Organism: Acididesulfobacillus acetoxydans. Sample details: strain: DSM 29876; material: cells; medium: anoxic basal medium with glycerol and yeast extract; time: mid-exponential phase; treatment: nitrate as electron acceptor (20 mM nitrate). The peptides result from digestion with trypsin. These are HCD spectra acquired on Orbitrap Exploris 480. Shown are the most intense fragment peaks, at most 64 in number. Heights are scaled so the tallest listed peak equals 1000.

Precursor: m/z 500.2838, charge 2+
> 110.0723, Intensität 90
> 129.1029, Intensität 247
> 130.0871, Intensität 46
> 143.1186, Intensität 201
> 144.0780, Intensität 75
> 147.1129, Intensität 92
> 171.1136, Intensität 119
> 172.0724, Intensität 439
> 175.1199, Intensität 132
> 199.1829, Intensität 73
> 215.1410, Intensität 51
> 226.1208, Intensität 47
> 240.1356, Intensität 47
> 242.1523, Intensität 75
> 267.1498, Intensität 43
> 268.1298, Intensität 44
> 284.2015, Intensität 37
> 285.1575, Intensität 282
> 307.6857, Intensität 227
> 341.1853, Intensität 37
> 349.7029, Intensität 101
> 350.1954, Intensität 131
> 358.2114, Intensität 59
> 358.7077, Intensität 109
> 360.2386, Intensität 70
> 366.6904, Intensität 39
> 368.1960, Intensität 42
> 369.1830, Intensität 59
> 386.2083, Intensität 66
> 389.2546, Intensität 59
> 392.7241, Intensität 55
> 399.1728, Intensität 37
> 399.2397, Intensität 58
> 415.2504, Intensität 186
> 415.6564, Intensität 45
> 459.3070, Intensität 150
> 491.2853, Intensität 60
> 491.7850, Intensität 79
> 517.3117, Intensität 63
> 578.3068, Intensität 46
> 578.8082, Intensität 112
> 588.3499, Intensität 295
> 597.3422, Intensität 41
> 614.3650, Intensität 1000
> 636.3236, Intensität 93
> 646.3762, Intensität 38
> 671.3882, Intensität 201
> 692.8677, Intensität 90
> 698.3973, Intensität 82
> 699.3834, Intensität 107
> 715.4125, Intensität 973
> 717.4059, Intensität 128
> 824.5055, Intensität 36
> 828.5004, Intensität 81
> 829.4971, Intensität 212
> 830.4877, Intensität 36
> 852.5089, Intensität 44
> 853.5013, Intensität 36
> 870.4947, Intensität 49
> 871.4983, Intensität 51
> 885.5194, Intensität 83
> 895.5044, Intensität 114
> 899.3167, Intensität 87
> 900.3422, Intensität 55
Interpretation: NGITPQTIR (prob. 0.99)
Mods: none; Monoisotopic mass: 998.5509 Da; Precursor error: +2.2 ppm; Intensity explained: 49%; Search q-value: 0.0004; Organism: Acididesulfobacillus acetoxydans; Measured neutral mass: 998.553 Da; Residues whose order the peaks leave open: T7-I8
Fragment matches:
mz,ion
144.0780,a2
172.0724,b2
175.1199,y1
215.1410,int. IT
226.1208,int. PQ
267.1498,b3-H2O
268.1298,b3-NH3
285.1575,b3
307.6857,y5++
358.2114,y6++
368.1960,b4-H2O
369.1830,b4-NH3
386.2083,b4
389.2546,y3
491.2853,p-H2O++
517.3117,y4
597.3422,y5-NH3
614.3650,y5
715.4125,y6
828.5004,y7
885.5194,y8
Likely also present: GLIQEVGRK [z=2] - y1 147.1129, b2 171.1136, y3 360.2386, y4 459.3070, y5 588.3499, y7 829.4971